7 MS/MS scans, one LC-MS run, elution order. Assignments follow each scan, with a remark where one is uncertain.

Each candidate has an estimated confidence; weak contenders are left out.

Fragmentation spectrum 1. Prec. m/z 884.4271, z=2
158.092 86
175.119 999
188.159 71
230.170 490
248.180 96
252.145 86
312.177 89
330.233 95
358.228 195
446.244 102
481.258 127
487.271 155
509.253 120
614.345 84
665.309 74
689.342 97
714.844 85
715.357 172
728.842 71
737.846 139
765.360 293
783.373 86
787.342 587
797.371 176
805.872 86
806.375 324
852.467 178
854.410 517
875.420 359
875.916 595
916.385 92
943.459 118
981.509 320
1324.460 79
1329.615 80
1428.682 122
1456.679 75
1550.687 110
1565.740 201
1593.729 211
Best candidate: (tmt)-QEYDESGPSIVHR and a sodium ion in place of a proton (+21.982 Da), position not fixed by the fragments, probability 90%
From protein: Actin (Q6U1K1)
Peak assignments:
158.092 y1-NH3
175.119 y1
230.170 intact tag
312.177 y2
330.233 a1
358.228 b1
481.258 a2
509.253 b2
787.342 b4
797.371 b12++
852.467 y8
875.420 prec-H2O++
875.916 prec-NH3++
916.385 b5
981.509 y9
1428.682 a11
1456.679 b11
1565.740 a12
1593.729 b12

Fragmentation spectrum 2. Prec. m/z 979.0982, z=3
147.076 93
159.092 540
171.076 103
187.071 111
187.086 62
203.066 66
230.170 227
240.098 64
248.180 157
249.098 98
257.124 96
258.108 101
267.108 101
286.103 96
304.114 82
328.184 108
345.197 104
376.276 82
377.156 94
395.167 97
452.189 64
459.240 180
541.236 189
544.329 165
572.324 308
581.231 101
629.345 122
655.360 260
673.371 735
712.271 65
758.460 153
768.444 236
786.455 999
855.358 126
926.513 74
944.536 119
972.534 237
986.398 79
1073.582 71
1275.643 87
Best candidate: (tmt)-DNLTLWTSDAQGDDGEMGEQHEQQ isolated at M+2, probability 99%
Explained intensity: 86%; From protein: 14-3-3zeta (A0A977THL2); Order not fixed by the main ion series: S8-D9, A10-E16, G18-Q20, H21-Q23
Peak assignments:
147.076 y1
159.092 imm(W)
187.071 int. DA
203.066 int. SD
230.170 intact tag
249.098 int. HE-H2O
257.124 y2-H2O
258.108 y2-NH3
267.108 int. HE
286.103 int. TSD-H2O
304.114 int. TSD
345.197 b1
377.156 int. EQH-H2O
395.167 int. EQH
452.189 int. GEQH
459.240 b2
541.236 y4
544.329 a3
572.324 b3
655.360 b4-H2O
673.371 b4
758.460 a5
768.444 b5-H2O
786.455 b5
855.358 y7
944.536 a6
972.534 b6
986.398 y8
1073.582 b7
1275.643 b9

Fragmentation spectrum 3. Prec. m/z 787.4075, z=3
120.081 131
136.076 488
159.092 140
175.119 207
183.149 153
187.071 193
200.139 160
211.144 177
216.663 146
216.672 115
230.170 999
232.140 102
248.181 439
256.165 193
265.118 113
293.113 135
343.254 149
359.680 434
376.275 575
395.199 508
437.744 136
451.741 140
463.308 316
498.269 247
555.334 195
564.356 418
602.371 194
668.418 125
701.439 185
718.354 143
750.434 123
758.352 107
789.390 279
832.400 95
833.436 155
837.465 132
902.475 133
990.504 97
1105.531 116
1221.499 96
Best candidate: (tmt)-TTGIVLDSGDGVTHTVPIYEG, probability 60%
Peak assignments:
136.076 imm(Y)
187.071 y2-H2O
230.170 intact tag
602.371 b4
701.439 b5
833.436 b15-H2O++

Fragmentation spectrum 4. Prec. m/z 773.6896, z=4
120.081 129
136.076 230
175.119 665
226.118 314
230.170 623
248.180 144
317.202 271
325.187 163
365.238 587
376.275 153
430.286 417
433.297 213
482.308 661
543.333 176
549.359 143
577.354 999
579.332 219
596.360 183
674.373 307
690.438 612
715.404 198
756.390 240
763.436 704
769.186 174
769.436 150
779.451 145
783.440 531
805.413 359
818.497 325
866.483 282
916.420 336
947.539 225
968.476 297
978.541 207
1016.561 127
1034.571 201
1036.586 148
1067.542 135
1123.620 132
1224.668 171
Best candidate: NLDLDSIIAEVK(tmt)AQYEEIAQRSK(tmt), probability 50%
Peak assignments:
136.076 imm(Y)
230.170 intact tag
365.238 y4-H2O++
376.275 y1
769.186 prec-H2O++++
769.436 prec-NH3++++
818.497 y5
1016.561 b16++
1067.542 b10-NH3

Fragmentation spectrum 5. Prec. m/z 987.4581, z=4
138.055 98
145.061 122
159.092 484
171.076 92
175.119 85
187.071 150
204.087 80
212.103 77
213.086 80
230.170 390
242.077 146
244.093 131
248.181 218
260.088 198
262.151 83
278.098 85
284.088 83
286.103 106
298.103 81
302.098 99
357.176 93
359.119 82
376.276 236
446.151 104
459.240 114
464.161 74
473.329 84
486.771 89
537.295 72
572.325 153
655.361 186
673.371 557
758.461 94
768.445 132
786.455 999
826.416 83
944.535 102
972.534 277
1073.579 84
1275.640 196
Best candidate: (tmt)-DNLTLWTSDM(ox)QTEGEDSQK(tmt)DQLQDVEGEDGS isolated at M+2, probability 85%
Explained intensity: 74%; From protein: 14-3-3 protein epsilon (A0A977THL8); Order not fixed by the main ion series: D1-N2, S8-D9, M10-E26, G27-E28, D29-S31
Peak assignments:
145.061 y2-H2O
159.092 imm(W)
187.071 int. EG
230.170 intact tag
244.093 int. DQ
260.088 y3-H2O
278.098 y3
284.088 int. GED-H2O
302.098 int. GED
357.176 int. DQL
359.119 int. GEDG
446.151 y5-H2O
459.240 b2
464.161 y5
572.325 b3
655.361 b4-H2O
673.371 b4
758.461 a5
768.445 b5-H2O
786.455 b5
944.535 a6
972.534 b6
1073.579 b7
1275.640 b9

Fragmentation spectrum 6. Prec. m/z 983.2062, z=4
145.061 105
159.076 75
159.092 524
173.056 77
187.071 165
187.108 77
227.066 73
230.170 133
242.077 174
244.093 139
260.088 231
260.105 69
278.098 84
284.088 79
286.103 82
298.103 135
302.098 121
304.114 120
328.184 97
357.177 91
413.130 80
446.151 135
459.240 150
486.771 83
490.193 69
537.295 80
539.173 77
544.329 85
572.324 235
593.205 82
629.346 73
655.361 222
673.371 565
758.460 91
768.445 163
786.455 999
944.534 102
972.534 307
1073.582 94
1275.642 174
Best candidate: (tmt)-DNLTLWTSDMQTEGEDSQK(tmt)DQLQDVEGEDGS isolated at M+1, probability 85%
Explained intensity: 85%; From protein: 14-3-3 protein epsilon (A0A977THL8); Order not fixed by the main ion series: D1-N2, S8-D9, M10-V25, E26-E28, D29-S31
Peak assignments:
145.061 y2-H2O
159.076 int. EG-CO
159.092 imm(W)
173.056 int. DG
187.071 int. EG
230.170 intact tag
244.093 int. DQ
260.088 y3-H2O
260.105 int. MQ
278.098 y3
284.088 int. GED-H2O
286.103 int. TSD-H2O
302.098 int. GED
304.114 int. TSD
357.177 int. DQL
446.151 y5-H2O
459.240 b2
490.193 int. WTSD
544.329 a3
572.324 b3
593.205 y6
655.361 b4-H2O
673.371 b4
758.460 a5
768.445 b5-H2O
786.455 b5
944.534 a6
972.534 b6
1073.582 b7
1275.642 b9

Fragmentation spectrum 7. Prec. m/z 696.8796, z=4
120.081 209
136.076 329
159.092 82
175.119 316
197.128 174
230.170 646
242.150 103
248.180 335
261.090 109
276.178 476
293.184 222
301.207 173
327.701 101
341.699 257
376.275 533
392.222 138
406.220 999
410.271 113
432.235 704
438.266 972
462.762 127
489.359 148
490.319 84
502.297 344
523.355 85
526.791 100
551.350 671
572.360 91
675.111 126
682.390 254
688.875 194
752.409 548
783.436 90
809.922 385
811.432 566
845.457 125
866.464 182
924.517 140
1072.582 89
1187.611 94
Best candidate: (tmt)-AHLMEIQLN(deam)GGSIADK(tmt)VDWAR isolated at M+1, probability 90%
Explained intensity: 75%; From protein: Ribosomal protein L3 (RPL3, A0A0H4PMN8); Order not fixed by the main ion series: G10-D15, K16-D18, W19-A20
Peak assignments:
159.092 imm(W)
175.119 y1
230.170 intact tag
242.150 int. IQ
261.090 int. ME
276.178 b3++
301.207 b1
341.699 b4++
406.220 b5++
410.271 a2
432.235 y3
438.266 b2
462.762 b6++
502.297 y6++
523.355 a3
526.791 b7++
551.350 b3
572.360 int. DK(tmt)V
682.390 b4
752.409 y12++
783.436 a5
809.922 y13++
811.432 b5
866.464 y14++
924.517 b6

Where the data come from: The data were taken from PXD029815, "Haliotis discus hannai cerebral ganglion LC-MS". Species of origin: Haliotis discus hannai. Sample conditions: run type: fraction series; material: cerebral ganglion; time of day: 00:00 (group D) and 12:00 (group L) mixed in TMT set. Proteins were proteolysed with trypsin. The instrument in this experiment was LTQ FT; ions were fragmented by HCD.